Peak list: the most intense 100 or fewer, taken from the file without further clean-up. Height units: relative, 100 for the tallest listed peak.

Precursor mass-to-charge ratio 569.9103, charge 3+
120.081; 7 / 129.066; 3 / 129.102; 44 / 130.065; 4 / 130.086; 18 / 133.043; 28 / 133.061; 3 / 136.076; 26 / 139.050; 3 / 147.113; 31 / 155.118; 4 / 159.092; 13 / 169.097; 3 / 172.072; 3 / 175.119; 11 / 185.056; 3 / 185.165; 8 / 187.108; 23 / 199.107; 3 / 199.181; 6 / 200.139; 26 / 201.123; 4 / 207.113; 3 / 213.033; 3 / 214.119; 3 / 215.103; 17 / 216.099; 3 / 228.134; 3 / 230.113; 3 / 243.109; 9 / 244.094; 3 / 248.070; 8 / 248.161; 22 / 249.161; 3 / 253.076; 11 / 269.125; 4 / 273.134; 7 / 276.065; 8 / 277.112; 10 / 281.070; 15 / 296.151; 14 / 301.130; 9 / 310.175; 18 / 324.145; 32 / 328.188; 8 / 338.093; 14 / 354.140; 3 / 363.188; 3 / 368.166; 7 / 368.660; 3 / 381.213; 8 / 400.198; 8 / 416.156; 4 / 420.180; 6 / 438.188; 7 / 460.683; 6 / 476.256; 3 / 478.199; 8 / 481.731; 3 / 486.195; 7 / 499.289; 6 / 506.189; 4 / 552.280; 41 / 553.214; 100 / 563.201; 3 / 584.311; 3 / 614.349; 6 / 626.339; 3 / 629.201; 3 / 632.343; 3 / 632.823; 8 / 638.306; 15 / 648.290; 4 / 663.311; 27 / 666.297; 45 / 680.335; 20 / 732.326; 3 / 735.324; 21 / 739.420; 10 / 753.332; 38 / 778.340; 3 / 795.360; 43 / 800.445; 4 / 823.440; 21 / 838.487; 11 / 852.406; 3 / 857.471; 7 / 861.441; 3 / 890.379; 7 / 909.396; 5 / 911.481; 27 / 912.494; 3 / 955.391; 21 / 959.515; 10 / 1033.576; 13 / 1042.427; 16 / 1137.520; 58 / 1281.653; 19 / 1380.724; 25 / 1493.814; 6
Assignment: HWNDLSC(cam)DQGNAYK - high
Modifications: carbamidomethylation on C7
Calculated monoisotopic mass: 1706.7107 Da
Intensity explained: 58%
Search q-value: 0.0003
From protein: C-type lectin domain-containing protein (NEMVEDRAFT_v1g87968, A7RNP3)
Location: 115-128
Protein's organism: Nematostella vectensis
Neutral mass: 1706.709 Da
Residues the ladder does not order: H1-W2, G10-N11
Fragment assignments: 129.10 (y1-H2O) | 130.09 (y1-NH3) | 133.04 (immonium C(cam)) | 136.08 (immonium Y) | 147.11 (y1) | 159.09 (immonium W) | 172.07 (int(GN)) | 201.12 (int(LS)) | 216.10 (int(DQ-CO)) | 243.11 (int(GNA)) | 244.09 (int(DQ)) | 248.07 (int(SC(cam))) | 273.13 (int(WN-CO)) | 276.07 (int(C(cam)D)) | 277.11 (b4^2) | 296.15 (a2) | 301.13 (int(WN)) | 310.18 (y2) | 324.15 (b2) | 368.17 (b6-H2O^2) | 368.66 (b6-NH3^2) | 381.21 (y3) | 416.16 (int(WND)) | 420.18 (b3-H2O) | 438.19 (b3) | 478.20 (y8^2) | 506.19 (b8-NH3^2) | 552.28 (y5) | 553.21 (b4) | 638.31 (a5) | 648.29 (b5-H2O) | 663.31 (y6-NH3) | 666.30 (b5) | 680.34 (y6) | 735.32 (b6-H2O) | 753.33 (b6) | 778.34 (y7-NH3) | 795.36 (y7) | 955.39 (y8) | 1042.43 (y9)

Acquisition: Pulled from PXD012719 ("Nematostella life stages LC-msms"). The sample under study is from Nematostella vectensis. Proteins were cut into peptides with trypsin. For these measurements the instrument was Q Exactive. These are deconvoluted peaks, so an ion of higher charge, the precursor included, can appear at its 1+ m/z.